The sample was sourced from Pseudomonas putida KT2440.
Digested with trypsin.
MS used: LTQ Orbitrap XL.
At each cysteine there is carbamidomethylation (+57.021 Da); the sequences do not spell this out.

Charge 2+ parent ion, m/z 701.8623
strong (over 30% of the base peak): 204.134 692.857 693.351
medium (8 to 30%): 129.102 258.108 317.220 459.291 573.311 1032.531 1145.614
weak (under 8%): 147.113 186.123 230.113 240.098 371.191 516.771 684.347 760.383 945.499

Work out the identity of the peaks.
y1 +K (147.113) | y2 +G (204.134) | y3 +L (317.220) | y5 +AA (459.291) | y8 +DAD (760.383) | y10 +GK (945.499) | y11 +S (1032.531) | y11 2+ (516.771) | y12 +I (1145.614) | y12 2+ (573.311) | b2 +QE (258.108) | b3 +I (371.191) | y1-H2O (129.102) | y2-H2O (186.123) | b2-H2O (240.098) | a2 (230.113) | precursor-H2O 2+ (692.857) | precursor-NH3 2+ (693.351)

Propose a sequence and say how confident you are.
1. QEISGKDADAALGK (99%)

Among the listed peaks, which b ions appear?
b2 and b3.

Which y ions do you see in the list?
y1, y2, y3, y5, y8, y10, y11 and y12.